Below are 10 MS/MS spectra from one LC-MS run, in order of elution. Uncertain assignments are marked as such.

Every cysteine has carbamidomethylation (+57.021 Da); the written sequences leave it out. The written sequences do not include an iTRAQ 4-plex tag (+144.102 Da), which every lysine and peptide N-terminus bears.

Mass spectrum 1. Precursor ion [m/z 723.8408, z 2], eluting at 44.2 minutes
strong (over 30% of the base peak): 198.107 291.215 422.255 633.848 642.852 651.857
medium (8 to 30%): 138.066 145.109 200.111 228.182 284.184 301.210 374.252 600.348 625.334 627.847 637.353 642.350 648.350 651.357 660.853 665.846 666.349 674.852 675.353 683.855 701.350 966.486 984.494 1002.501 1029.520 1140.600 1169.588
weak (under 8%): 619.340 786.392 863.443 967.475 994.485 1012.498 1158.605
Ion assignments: 291.215 -> y1 +K; 422.255 -> y2 +M; 648.350 -> y4 +PE; 301.210 -> b1 +R; 701.350 -> b5-H3PO4; 674.852 -> precursor-H3PO4++; 145.109 -> cleaved tag; 675.353 -> precursor-H3PO4++ isotope
Possible sequences:
1. RPM[+15.9949]SS[+79.9663]PEMK | 0.65
2. RPM[+15.9949]S[+79.9663]SPEMK | 0.35
Positional isomers that this scan does not fully resolve.
Protein: Host cell factor 1 (Hcfc1, Q61191)
Taxon: Mus musculus

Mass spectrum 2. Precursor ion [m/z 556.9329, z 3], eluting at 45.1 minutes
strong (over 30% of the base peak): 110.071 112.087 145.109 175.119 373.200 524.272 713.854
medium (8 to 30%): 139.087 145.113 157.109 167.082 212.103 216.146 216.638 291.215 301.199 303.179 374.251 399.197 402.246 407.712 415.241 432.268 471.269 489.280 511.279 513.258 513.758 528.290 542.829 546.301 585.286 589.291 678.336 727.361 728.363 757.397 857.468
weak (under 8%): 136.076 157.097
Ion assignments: 175.119 -> y1 +R; 432.268 -> y3 +TR; 216.638 -> y3++; 373.200 -> y6++ +PSE; 216.146 -> b1 +A; 303.179 -> b2 +S; 402.246 -> b3 +V; 489.280 -> b4 +S; 546.301 -> b5 +G; 757.397 -> b7 +PN; 157.109 -> y1-H2O; 415.241 -> y3-NH3; 728.363 -> y6-NH3; 407.712 -> y7-H3PO4++; 513.258 -> y9-H3PO4++; 585.286 -> y11-H3PO4++; 678.336 -> y13-H3PO4++; 471.269 -> b4-H2O; 528.290 -> b5-H2O; 374.251 -> a3; 524.272 -> precursor-H3PO4+++; 212.103 -> PN internal; 112.087 -> imm R-NH3; 145.109 -> cleaved tag; 513.758 -> y9-H3PO4++ isotope
Possible sequences:
1. ASVSGPNS[+79.9663]PSETRR | 0.99
Calculated mass: 1667.7750 Da
Precursor error: +1.1 ppm
Intensity explained: 71%
Protein: E3 ubiquitin-protein ligase Midline-1 (Mid1, O70583)
Taxon: Mus musculus
Order taken from the database: P6-N7, P9-E11, T12-R13

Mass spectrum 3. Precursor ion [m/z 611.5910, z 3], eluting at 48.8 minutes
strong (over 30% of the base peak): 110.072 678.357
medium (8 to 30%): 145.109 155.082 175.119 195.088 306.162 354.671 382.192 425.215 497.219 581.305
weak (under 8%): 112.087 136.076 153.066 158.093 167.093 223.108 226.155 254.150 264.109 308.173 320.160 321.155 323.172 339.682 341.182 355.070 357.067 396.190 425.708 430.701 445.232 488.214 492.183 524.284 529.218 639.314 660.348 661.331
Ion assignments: 175.119 -> y1 +R; 425.215 -> y3 +SY; 524.284 -> y4 +V; 581.305 -> y5 +G; 678.357 -> y6 +P; 339.682 -> y6++; 308.173 -> b1 +Y; 445.232 -> b2 +H; 639.314 -> b4 +GH; 320.160 -> b4++; 158.093 -> y1-NH3; 321.155 -> y2-NH3; 660.348 -> y6-H2O; 661.331 -> y6-NH3; 354.671 -> b5-H3PO4++; 529.218 -> b8-H3PO4++; 155.082 -> PG internal; 167.093 -> HG-CO internal; 195.088 -> HG internal; 254.150 -> PGV internal; 341.182 -> PGVS internal; 110.072 -> imm H; 112.087 -> imm R-NH3; 136.076 -> imm Y; 145.109 -> cleaved tag
Possible sequences:
1. YHGHS[+79.9663]M[+15.9949]SDPGVSYR | 0.90
2. YHGHSM[+15.9949]S[+79.9663]DPGVSYR | 0.05
Positional isomers that this scan does not fully resolve.
Calculated mass: 1831.7471 Da
Precursor error: +2.2 ppm
Intensity explained: 74%
Protein: Pyruvate dehydrogenase E1 component subunit alpha, somatic form, mitochondrial (Pdha1, P35486)
Taxon: Mus musculus
Order taken from the database: G3-H4, S5-D8, S12-Y13

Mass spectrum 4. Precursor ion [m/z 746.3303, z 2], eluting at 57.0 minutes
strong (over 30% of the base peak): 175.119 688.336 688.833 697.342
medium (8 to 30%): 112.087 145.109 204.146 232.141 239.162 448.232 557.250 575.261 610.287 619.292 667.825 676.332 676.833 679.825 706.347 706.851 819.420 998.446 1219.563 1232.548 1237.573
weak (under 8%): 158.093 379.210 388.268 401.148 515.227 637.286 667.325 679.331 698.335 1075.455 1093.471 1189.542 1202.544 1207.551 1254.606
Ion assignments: 175.119 -> y1 +R; 575.261 -> y5; 232.141 -> b1 +S; 379.210 -> b2 +F; 158.093 -> y1-NH3; 557.250 -> y5-H2O; 448.232 -> b3-H3PO4; 819.420 -> b6-H3PO4; 1219.563 -> b10-H3PO4; 610.287 -> b10-H3PO4++; 204.146 -> a1; 697.342 -> precursor-H3PO4++; 401.148 -> PGMD internal; 112.087 -> imm R-NH3; 145.109 -> cleaved tag
Possible sequences:
1. SFS[+79.9663]SQRPGMDR | 0.70
2. SFSS[+79.9663]QRPGMDR | 0.25
Positional isomers that this scan does not fully resolve.
Protein: Protein PRRC2A (Prrc2a, Q7TSC1)
Taxon: Mus musculus

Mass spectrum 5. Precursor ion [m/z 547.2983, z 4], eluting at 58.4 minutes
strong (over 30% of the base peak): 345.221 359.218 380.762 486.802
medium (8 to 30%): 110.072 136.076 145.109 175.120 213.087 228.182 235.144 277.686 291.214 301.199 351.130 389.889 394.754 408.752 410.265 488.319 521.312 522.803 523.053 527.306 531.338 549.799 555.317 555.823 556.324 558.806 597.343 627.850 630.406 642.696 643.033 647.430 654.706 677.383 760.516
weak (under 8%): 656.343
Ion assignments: 291.214 -> y1 +K; 647.430 -> y4 +VTR; 760.516 -> y5 +L; 380.762 -> y5++; 486.802 -> y7++ +PD; 277.686 -> b2++ +HK; 359.218 -> b3++ +Y; 408.752 -> b4++ +V; 531.338 -> y3-NH3; 630.406 -> y4-NH3; 521.312 -> y8-H3PO4++; 558.806 -> b8-H3PO4++; 522.803 -> precursor-H3PO4++++; 213.087 -> PD internal; 110.072 -> imm H; 136.076 -> imm Y; 145.109 -> cleaved tag; 523.053 -> precursor-H3PO4++++ isotope
Possible sequences:
1. HKYVSGSS[+79.9663]PDLVTRK | 0.98
Calculated mass: 2185.1622 Da
Precursor error: +0.9 ppm
Intensity explained: 58%
Order taken from the database: H1-K2, S5-S8, P9-D10, V12-R14

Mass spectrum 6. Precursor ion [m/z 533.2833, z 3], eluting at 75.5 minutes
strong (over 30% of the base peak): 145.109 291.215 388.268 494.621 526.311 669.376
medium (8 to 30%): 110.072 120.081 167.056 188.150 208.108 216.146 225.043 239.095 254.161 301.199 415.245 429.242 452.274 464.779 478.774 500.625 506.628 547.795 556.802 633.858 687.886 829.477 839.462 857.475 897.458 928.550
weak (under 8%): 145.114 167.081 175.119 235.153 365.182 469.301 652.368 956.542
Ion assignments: 291.215 -> y1 +K; 388.268 -> y2 +P; 216.146 -> b1 +A; 469.301 -> b3 +PR; 235.153 -> b3++; 857.475 -> b7; 429.242 -> b7++; 956.542 -> b8 +V; 478.774 -> b8++; 452.274 -> b3-NH3; 839.462 -> b7-H2O; 556.802 -> b10-H3PO4++; 188.150 -> a1; 829.477 -> a7; 928.550 -> a8; 500.625 -> precursor-H3PO4+++; 254.161 -> PR internal; 120.081 -> imm F; 145.109 -> cleaved tag
Possible sequences:
1. APRPFGSVSS[+79.9663]PK | 0.85
2. APRPFGSVS[+79.9663]SPK | 0.15
Positional isomers that this scan does not fully resolve.
Calculated mass: 1596.8269 Da
Precursor error: +0.7 ppm
Intensity explained: 52%
Protein: PDZ and LIM domain protein 5 (Pdlim5, Q8CI51)
Taxon: Mus musculus
Order taken from the database: P2-R3, P4-S7, S9-S10

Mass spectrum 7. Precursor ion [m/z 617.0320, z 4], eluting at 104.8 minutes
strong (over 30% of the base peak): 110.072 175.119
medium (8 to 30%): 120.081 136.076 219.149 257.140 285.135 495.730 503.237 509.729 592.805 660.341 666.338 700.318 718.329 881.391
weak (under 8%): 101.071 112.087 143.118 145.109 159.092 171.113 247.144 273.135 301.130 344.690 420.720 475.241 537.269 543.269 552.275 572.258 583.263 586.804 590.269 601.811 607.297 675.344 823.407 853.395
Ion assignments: 175.119 -> y1 +R; 344.690 -> y5++; 503.237 -> b3 +DGW; 590.269 -> b4 +S; 718.329 -> b5 +Q; 881.391 -> b6 +Y; 509.729 -> b7++ +H; 583.263 -> b8++ +F; 552.275 -> y10-H3PO4++; 601.811 -> y11-H3PO4++; 675.344 -> y12-H3PO4++; 572.258 -> b4-H2O; 700.318 -> b5-H2O; 475.241 -> a3; 853.395 -> a6; 143.118 -> VA-CO internal; 171.113 -> VA internal; 219.149 -> FV-CO internal; 247.144 -> FV internal; 257.140 -> HF-CO internal; 273.135 -> YH-CO internal; 285.135 -> HF internal; 301.130 -> YH internal; 101.071 -> imm Q; 110.072 -> imm H; 112.087 -> imm R-NH3; 120.081 -> imm F; 136.076 -> imm Y; 159.092 -> imm W; 145.109 -> cleaved tag
Possible sequences:
1. DGWSQYHFVAS[+79.9663]SSTIERDR | 0.30
2. DGWSQYHFVASSS[+79.9663]TIERDR | 0.25
3. DGWSQYHFVASS[+79.9663]STIERDR | 0.25
4. DGWSQYHFVASSST[+79.9663]IERDR | 0.20
Positional isomers that this scan does not fully resolve.
Protein: Catenin delta-2 (Ctnnd2, O35927)
Taxon: Mus musculus

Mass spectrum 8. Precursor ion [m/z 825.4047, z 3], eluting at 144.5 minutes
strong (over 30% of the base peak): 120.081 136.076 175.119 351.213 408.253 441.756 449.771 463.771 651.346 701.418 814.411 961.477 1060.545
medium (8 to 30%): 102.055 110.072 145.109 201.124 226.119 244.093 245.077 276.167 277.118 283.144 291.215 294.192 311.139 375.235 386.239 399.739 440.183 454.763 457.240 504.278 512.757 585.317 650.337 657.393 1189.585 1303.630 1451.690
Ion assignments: 175.119 -> y1 +R; 276.167 -> y2 +T; 375.235 -> y3 +V; 504.278 -> y4 +E; 651.346 -> y5 +F; 814.411 -> y6 +Y; 961.477 -> y7 +F; 1060.545 -> y8 +V; 1189.585 -> y9 +E; 1303.630 -> y10 +N; 512.757 -> b6++; 294.192 -> b3-H3PO4++; 701.418 -> b4-H3PO4; 351.213 -> b4-H3PO4++; 399.739 -> b5-H3PO4++; 463.771 -> b6-H3PO4++; 201.124 -> VT internal; 226.119 -> PQ internal; 244.093 -> NE internal; 277.118 -> FE internal; 283.144 -> FY-CO internal; 311.139 -> FY internal; 440.183 -> YFE internal; 102.055 -> imm E; 120.081 -> imm F; 136.076 -> imm Y; 145.109 -> cleaved tag
Possible sequences:
1. KTS[+79.9663]NPQFNEVFYFEVTR | 0.80
2. KT[+79.9663]SNPQFNEVFYFEVTR | 0.15
Positional isomers that this scan does not fully resolve.
Protein: Ras GTPase-activating protein 2 (Rasa2, P58069)
Taxon: Mus musculus

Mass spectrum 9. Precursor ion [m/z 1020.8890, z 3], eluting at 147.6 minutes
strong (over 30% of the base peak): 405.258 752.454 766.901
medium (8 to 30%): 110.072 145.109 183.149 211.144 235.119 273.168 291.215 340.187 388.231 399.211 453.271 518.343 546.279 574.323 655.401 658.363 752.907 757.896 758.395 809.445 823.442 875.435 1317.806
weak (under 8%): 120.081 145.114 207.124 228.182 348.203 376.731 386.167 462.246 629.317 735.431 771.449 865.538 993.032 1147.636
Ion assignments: 291.215 -> y1 +K; 405.258 -> y2 +N; 518.343 -> y3 +I; 655.401 -> y4 +H; 752.454 -> y5 +P; 376.731 -> y5++; 865.538 -> y6 +I; 1317.806 -> y10; 273.168 -> b1 +Q; 388.231 -> y2-NH3; 735.431 -> y5-NH3; 399.211 -> b3-H3PO4; 546.279 -> b4-H3PO4; 875.435 -> b7-H3PO4; 1147.636 -> b8-H3PO4; 574.323 -> b8-H3PO4++; 766.901 -> b12-H3PO4++; 823.442 -> b13-H3PO4++; 993.032 -> b16-H3PO4++; 183.149 -> IP-CO internal; 207.124 -> PH-CO internal; 211.144 -> IP internal; 235.119 -> PH internal; 340.187 -> PIE internal; 348.203 -> IPH internal; 386.167 -> PSSN internal; 453.271 -> IPIE internal; 462.246 -> PHIN internal; 110.072 -> imm H; 120.081 -> imm F; 145.109 -> cleaved tag
Possible sequences:
1. QGS[+79.9663]FTIDKPSSNIPIELIPHINK | 0.98
Calculated mass: 3059.6422 Da
Precursor error: +1.0 ppm
Intensity explained: 86%
Protein: Centrosomal protein of 170 kDa (Cep170, Q6A065)
Taxon: Mus musculus
Order taken from the database: G2-I13, P14-L17

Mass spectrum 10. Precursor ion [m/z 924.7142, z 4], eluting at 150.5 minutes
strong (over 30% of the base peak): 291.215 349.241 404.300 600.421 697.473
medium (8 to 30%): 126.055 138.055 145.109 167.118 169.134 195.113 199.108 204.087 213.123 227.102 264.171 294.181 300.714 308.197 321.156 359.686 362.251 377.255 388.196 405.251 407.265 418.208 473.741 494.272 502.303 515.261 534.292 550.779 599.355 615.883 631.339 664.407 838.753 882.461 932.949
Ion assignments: 291.215 -> y1 +K; 404.300 -> y2 +L; 600.421 -> y4 +PV; 300.714 -> y4++; 697.473 -> y5 +P; 349.241 -> y5++; 615.883 -> y10++; 664.407 -> y11++ +P; 494.272 -> b3 +YSV; 631.339 -> b4 +H; 359.686 -> b5++ +S; 473.741 -> b7++ +ID; 405.251 -> y6-NH3++; 515.261 -> b8-H3PO4++; 550.779 -> b9-H3PO4++; 167.118 -> PP-CO internal; 195.113 -> PP internal; 199.108 -> TP internal; 227.102 -> PE internal; 294.181 -> PPV internal; 308.197 -> PPL internal; 407.265 -> PPVL internal; 502.303 -> PPPPL internal; 534.292 -> PPLPE internal; 599.355 -> PPPPPL internal; 145.109 -> cleaved tag
Possible sequences:
1. YSVHSIDT[+79.9663]AATSTTPPGS[+79.9663]PPPPPPLPEPPVLK | 0.35
2. YSVHSIDT[+79.9663]AATSTT[+79.9663]PPGSPPPPPPLPEPPVLK | 0.20
3. YSVHSIDT[+79.9663]AATS[+79.9663]TTPPGSPPPPPPLPEPPVLK | 0.10
Positional isomers that this scan does not fully resolve.

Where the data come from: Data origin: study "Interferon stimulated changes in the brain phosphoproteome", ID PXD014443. The sample derives from Mus musculus. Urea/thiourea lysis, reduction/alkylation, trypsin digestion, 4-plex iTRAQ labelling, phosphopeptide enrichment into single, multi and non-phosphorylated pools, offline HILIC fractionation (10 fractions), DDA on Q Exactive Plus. Recorded for this sample: material: primary astrocytes; extract: singly phosphorylated peptides; fraction: 2. enzyme=trypsin.